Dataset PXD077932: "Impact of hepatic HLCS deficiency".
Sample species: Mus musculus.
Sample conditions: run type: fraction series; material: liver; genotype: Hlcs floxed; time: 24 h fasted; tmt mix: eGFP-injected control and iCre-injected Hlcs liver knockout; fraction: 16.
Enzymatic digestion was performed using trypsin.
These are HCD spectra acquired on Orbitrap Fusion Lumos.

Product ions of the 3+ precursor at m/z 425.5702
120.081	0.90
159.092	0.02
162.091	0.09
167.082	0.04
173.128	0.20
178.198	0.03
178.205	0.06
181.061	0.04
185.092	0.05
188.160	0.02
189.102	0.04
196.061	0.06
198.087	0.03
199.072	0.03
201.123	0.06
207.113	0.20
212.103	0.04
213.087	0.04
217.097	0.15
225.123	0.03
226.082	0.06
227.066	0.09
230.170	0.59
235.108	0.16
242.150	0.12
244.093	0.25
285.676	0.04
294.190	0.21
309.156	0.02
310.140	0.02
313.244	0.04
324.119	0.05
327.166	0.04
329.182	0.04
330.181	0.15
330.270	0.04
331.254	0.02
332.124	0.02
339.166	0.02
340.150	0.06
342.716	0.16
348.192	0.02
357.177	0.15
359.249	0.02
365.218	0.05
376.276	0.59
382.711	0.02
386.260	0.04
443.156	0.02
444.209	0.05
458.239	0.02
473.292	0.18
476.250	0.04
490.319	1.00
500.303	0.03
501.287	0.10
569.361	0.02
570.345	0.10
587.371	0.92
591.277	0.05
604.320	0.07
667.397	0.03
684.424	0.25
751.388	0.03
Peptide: FSLQDPPNK(tmt) [99%]
Mods: a TMT 6/10/11-plex tag on K9; Mass error: +1.4 ppm; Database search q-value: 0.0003; Source protein: UDP-glucose 6-dehydrogenase (Ugdh, O70475); Stretches of unproven order: F1-S2
Ion assignments: 376.28: y(1) +K(tmt); 490.32: y(2) +N; 587.37: y(3) +P; 294.19: y(3)^2+; 684.42: y(4) +P; 342.72: y(4)^2+; 235.11: b(2) +FS; 348.19: b(3) +L; 476.25: b(4) +Q; 591.28: b(5) +D; 359.25: y(1)-NH3; 473.29: y(2)-NH3; 569.36: y(3)-H2O; 570.35: y(3)-NH3; 285.68: y(3)-NH3^2+; 667.40: y(4)-NH3; 217.10: b(2)-H2O; 330.18: b(3)-H2O; 458.24: b(4)-H2O; 207.11: a(2); 173.13: int(SL-CO); 185.09: int(DP-CO); 201.12: int(SL); 212.10: int(PN); 213.09: int(DP); 242.15: int(LQ); 244.09: int(QD); 309.16: int(PPN); 310.14: int(DPP); 329.18: int(SLQ); 357.18: int(LQD); 444.21: int(SLQD); 120.08: imm(F); 230.17: cleaved tag